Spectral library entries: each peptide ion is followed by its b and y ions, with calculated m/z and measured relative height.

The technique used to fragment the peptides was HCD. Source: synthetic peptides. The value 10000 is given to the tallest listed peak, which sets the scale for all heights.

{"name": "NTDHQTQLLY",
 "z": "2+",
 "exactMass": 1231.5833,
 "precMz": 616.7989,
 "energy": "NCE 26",
 "peaks": [[182.081, 2280, "y(1)"], [216.098, 84, "b(2)"], [295.165, 2302, "y(2)"], [408.249, 145, "y(3)"], [413.178, 2717, "b(7)++"], [468.184, 127, "b(4)"], [469.720, 2903, "b(8)++"], [526.262, 582, "b(9)++"], [596.242, 386, "b(5)"], [697.290, 544, "b(6)"], [825.349, 4707, "b(7)"], [938.433, 10000, "b(8)"], [1051.517, 2118, "b(9)"]]}

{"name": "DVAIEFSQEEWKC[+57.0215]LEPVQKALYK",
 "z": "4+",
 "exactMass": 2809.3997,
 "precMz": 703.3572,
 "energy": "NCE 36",
 "peaks": [[147.113, 1674, "y(1)"], [215.103, 10000, "b(2)"], [286.140, 7627, "b(3)"], [310.176, 1367, "y(2)"], [399.224, 889, "b(4)"], [423.260, 659, "y(3)"], [425.263, 168, "y(7)++"], [473.790, 3848, "y(8)++"], [494.297, 995, "y(4)"], [528.266, 178, "b(5)"], [538.311, 127, "y(9)++"], [594.853, 113, "y(10)++"], [622.392, 735, "y(5)"], [674.868, 260, "y(11)++"], [712.698, 475, "y(17)+++"], [738.916, 577, "y(12)++"], [750.451, 1083, "y(6)"], [761.721, 532, "y(18)+++"], [804.735, 218, "y(19)+++"], [831.955, 567, "y(13)++"], [849.519, 425, "y(7)"], [866.109, 162, "y(21)+++"], [896.477, 576, "y(14)++"], [946.572, 3933, "y(8)"], [960.998, 840, "y(15)++"], [1025.027, 349, "y(16)++"], [1068.543, 1406, "y(17)++"], [1075.615, 717, "y(9)"], [1142.078, 756, "y(18)++"], [1188.699, 259, "y(10)"], [1206.599, 659, "y(19)++"], [1348.729, 345, "y(11)"]]}

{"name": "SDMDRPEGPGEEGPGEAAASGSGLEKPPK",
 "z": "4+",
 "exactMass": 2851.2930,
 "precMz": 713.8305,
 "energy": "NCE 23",
 "peaks": [[147.113, 2196, "y(1)"], [203.066, 3254, "b(2)"], [244.166, 599, "y(2)"], [341.218, 3184, "y(3)"], [444.679, 497, "b(8)++"], [456.761, 571, "y(9)++"], [493.206, 685, "b(9)++"], [499.263, 5571, "y(16)+++"], [500.277, 1208, "y(10)++"], [518.270, 3044, "y(17)+++"], [521.717, 596, "b(10)++"], [535.796, 957, "y(11)++"], [571.314, 1205, "y(12)++"], [586.238, 2788, "b(11)++"], [605.235, 2598, "b(5)"], [606.833, 2520, "y(13)++"], [650.759, 1215, "b(12)++"], [655.657, 4854, "y(21)+++"], [671.354, 1641, "y(14)++"], [674.664, 1819, "y(22)+++"], [679.270, 1932, "b(13)++"], [699.865, 1873, "y(15)++"], [748.391, 9634, "y(16)++"], [776.902, 10000, "y(17)++"], [802.063, 853, "y(25)+++"], [820.828, 643, "b(16)++"], [831.330, 2185, "b(7)"], [840.405, 3647, "y(26)+++"], [841.423, 4575, "y(18)++"], [888.352, 3865, "b(8)"], [912.515, 1006, "y(9)"], [922.428, 1412, "y(28)+++"], [934.455, 1813, "y(20)++"], [999.547, 1279, "y(10)"], [1042.426, 837, "b(10)"], [1171.468, 1548, "b(11)"], [1300.511, 817, "b(12)"], [1357.532, 1251, "b(13)"]]}

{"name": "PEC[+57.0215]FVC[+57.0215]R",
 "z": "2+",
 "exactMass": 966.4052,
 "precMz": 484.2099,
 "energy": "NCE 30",
 "peaks": [[175.119, 1394, "y(1)"], [227.103, 3831, "b(2)"], [335.150, 1104, "y(2)"], [371.162, 465, "y(5)++"], [387.133, 1321, "b(3)"], [434.218, 1385, "y(3)"], [534.202, 235, "b(4)"], [581.286, 2959, "y(4)"], [741.317, 10000, "y(5)"], [870.360, 6758, "y(6)"]]}

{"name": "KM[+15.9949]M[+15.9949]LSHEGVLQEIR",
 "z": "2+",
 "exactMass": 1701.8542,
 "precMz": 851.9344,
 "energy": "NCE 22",
 "peaks": [[175.119, 3923, "y(1)"], [288.203, 8320, "y(2)"], [417.246, 2817, "y(3)"], [536.257, 2600, "b(4)"], [545.304, 2227, "y(4)"], [623.289, 2231, "b(5)"], [658.388, 3611, "y(5)"], [714.369, 4343, "y(12)++"], [760.348, 2976, "b(6)"], [814.478, 10000, "y(7)"], [889.391, 5830, "b(7)"], [943.521, 3899, "y(8)"], [1045.480, 3167, "b(9)"], [1080.580, 3918, "y(9)"], [1167.612, 4797, "y(10)"], [1280.696, 2178, "y(11)"], [1415.666, 6787, "b(12)"], [1427.731, 2147, "y(12)"], [1528.750, 3455, "b(13)"]]}

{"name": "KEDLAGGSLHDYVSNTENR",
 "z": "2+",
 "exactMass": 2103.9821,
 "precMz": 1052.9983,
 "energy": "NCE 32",
 "peaks": [[175.119, 2798, "y(1)"], [258.145, 1564, "b(2)"], [289.162, 5093, "y(2)"], [373.172, 2959, "b(3)"], [418.204, 914, "y(3)"], [486.256, 1263, "b(4)"], [519.252, 1693, "y(4)"], [557.293, 2815, "b(5)"], [614.314, 1819, "b(6)"], [617.776, 770, "y(10)++"], [633.295, 1617, "y(5)"], [671.336, 1456, "b(7)"], [720.327, 8281, "y(6)"], [758.368, 1919, "b(8)"], [774.856, 1272, "y(14)++"], [810.374, 2333, "y(15)++"], [819.396, 4695, "y(7)"], [866.916, 4307, "y(16)++"], [871.452, 2106, "b(9)"], [924.430, 3391, "y(17)++"], [982.459, 10000, "y(8)"], [988.951, 2190, "y(18)++"], [1008.511, 3916, "b(10)"], [1097.486, 7769, "y(9)"], [1123.538, 4590, "b(11)"], [1234.545, 9214, "y(10)"], [1286.601, 1708, "b(12)"], [1347.629, 2600, "y(11)"], [1385.670, 2903, "b(13)"], [1434.661, 1686, "y(12)"], [1491.682, 2942, "y(13)"], [1548.704, 8203, "y(14)"], [1619.741, 4631, "y(15)"], [1732.825, 1458, "y(16)"], [1816.835, 700, "b(17)"]]}

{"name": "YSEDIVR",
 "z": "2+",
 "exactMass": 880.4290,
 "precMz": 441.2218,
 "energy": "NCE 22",
 "peaks": [[175.119, 719, "y(1)"], [251.103, 3572, "b(2)"], [274.187, 941, "y(2)"], [316.174, 118, "y(5)++"], [359.690, 595, "y(6)++"], [380.145, 160, "b(3)"], [387.271, 1147, "y(3)"], [495.172, 390, "b(4)"], [502.298, 2766, "y(4)"], [608.256, 126, "b(5)"], [631.341, 9531, "y(5)"], [707.325, 35, "b(6)"], [718.373, 10000, "y(6)"]]}

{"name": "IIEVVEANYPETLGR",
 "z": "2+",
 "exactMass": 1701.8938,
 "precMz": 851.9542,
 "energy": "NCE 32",
 "peaks": [[175.119, 2325, "y(1)"], [227.175, 7383, "b(2)"], [232.140, 3013, "y(2)"], [356.218, 9844, "b(3)"], [455.286, 4563, "b(4)"], [672.367, 8662, "y(6)"], [835.431, 3093, "y(7)"], [949.474, 2776, "y(8)"], [1020.511, 7534, "y(9)"], [1149.553, 10000, "y(10)"], [1248.622, 5273, "y(11)"], [1347.690, 2297, "y(12)"], [1476.733, 3474, "y(13)"]]}

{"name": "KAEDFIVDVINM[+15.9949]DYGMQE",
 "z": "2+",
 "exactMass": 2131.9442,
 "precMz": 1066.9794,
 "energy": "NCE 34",
 "peaks": [[148.060, 858, "y(1)"], [200.139, 703, "b(2)"], [276.119, 10000, "y(2)"], [329.182, 1953, "b(3)"], [407.159, 1831, "y(3)"], [444.209, 3577, "b(4)"], [464.181, 1267, "y(4)"], [509.266, 388, "b(9)++"], [591.277, 3938, "b(5)"], [622.830, 361, "b(11)++"], [627.244, 2104, "y(5)"], [696.347, 1043, "b(12)++"], [704.361, 8105, "b(6)"], [742.271, 580, "y(6)"], [803.430, 8633, "b(7)"], [863.903, 527, "b(15)++"], [889.307, 654, "y(7)"], [918.457, 7100, "b(8)"], [1003.350, 889, "y(8)"], [1017.525, 6670, "b(9)"], [1116.434, 355, "y(9)"], [1130.609, 4819, "b(10)"], [1244.652, 754, "b(11)"]]}

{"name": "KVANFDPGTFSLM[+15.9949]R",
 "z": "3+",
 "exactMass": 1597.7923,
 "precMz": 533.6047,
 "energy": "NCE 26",
 "peaks": [[175.119, 445, "y(1)"], [228.171, 391, "b(2)"], [261.639, 364, "y(4)++"], [299.208, 555, "b(3)"], [322.154, 803, "y(2)"], [335.173, 1486, "y(5)++"], [338.177, 492, "b(6)++"], [385.697, 389, "y(6)++"], [386.703, 319, "b(7)++"], [413.251, 1005, "b(4)"], [415.214, 110, "b(8)++"], [435.238, 1865, "y(3)"], [462.734, 3220, "y(8)++"], [465.738, 580, "b(9)++"], [522.270, 7661, "y(4)"], [560.319, 1705, "b(5)"], [669.339, 4465, "y(5)"], [675.346, 10000, "b(6)"], [770.387, 1064, "y(6)"], [772.399, 128, "b(7)"], [827.408, 1050, "y(7)"], [829.420, 2473, "b(8)"], [924.461, 1215, "y(8)"], [930.468, 2070, "b(9)"]]}

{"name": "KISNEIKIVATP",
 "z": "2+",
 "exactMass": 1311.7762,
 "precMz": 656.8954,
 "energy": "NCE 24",
 "peaks": [[116.071, 1736, "y(1)"], [217.118, 1974, "y(2)"], [548.840, 1414, "b(10)++"], [599.364, 10000, "b(11)++"], [685.388, 2150, "b(6)"], [813.483, 1104, "b(7)"], [1025.635, 1470, "b(9)"], [1071.604, 1565, "y(10)"], [1096.672, 1907, "b(10)"], [1197.720, 2158, "b(11)"]]}

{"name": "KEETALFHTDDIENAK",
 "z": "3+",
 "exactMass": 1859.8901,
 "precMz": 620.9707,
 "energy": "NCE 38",
 "peaks": [[147.113, 10000, "y(1)"], [218.150, 6302, "y(2)"], [258.145, 4402, "b(2)"], [332.193, 5387, "y(3)"], [387.187, 1039, "b(3)"], [461.235, 3499, "y(4)"], [478.745, 1292, "b(8)++"], [521.744, 2724, "y(9)++"], [559.272, 2190, "b(5)"], [574.320, 2625, "y(5)"], [586.783, 750, "b(10)++"], [595.278, 1614, "y(10)++"], [644.296, 5646, "b(11)++"], [689.346, 1598, "y(6)"], [765.360, 1094, "b(13)++"], [802.384, 1059, "y(14)++"], [804.373, 3093, "y(7)"], [819.425, 2653, "b(7)"], [905.421, 4351, "y(8)"], [956.484, 769, "b(8)"], [1042.480, 2397, "y(9)"], [1189.548, 1662, "y(10)"]]}

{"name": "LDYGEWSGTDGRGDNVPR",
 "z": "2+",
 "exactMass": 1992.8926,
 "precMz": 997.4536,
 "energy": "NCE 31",
 "peaks": [[175.119, 359, "y(1)"], [229.118, 120, "b(2)"], [272.172, 1437, "y(2)"], [371.240, 116, "y(3)"], [449.203, 113, "b(4)"], [485.283, 4082, "y(4)"], [572.279, 127, "y(11)++"], [578.246, 295, "b(5)"], [657.331, 420, "y(6)"], [708.834, 1409, "y(13)++"], [764.325, 171, "b(6)"], [801.866, 279, "y(15)++"], [851.357, 132, "b(7)"], [870.454, 2168, "y(8)"], [883.398, 10000, "y(16)++"], [940.912, 105, "y(17)++"], [1124.453, 496, "b(10)"], [1509.624, 900, "b(14)"]]}

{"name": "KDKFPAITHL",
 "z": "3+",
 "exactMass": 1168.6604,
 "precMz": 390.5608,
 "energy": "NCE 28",
 "peaks": [[132.102, 4922, "y(1)"], [244.129, 2391, "b(2)"], [260.150, 925, "b(4)++"], [269.161, 5449, "y(2)"], [308.676, 1199, "b(5)++"], [326.195, 10000, "y(6)++"], [344.195, 915, "b(6)++"], [370.208, 4995, "y(3)"], [372.224, 1399, "b(3)"], [399.729, 589, "y(7)++"], [463.777, 831, "y(8)++"], [483.293, 6279, "y(4)"], [519.293, 1475, "b(4)"], [521.290, 2135, "y(9)++"], [554.330, 5669, "y(5)"], [651.382, 5889, "y(6)"], [687.382, 566, "b(6)"], [798.451, 1105, "y(7)"]]}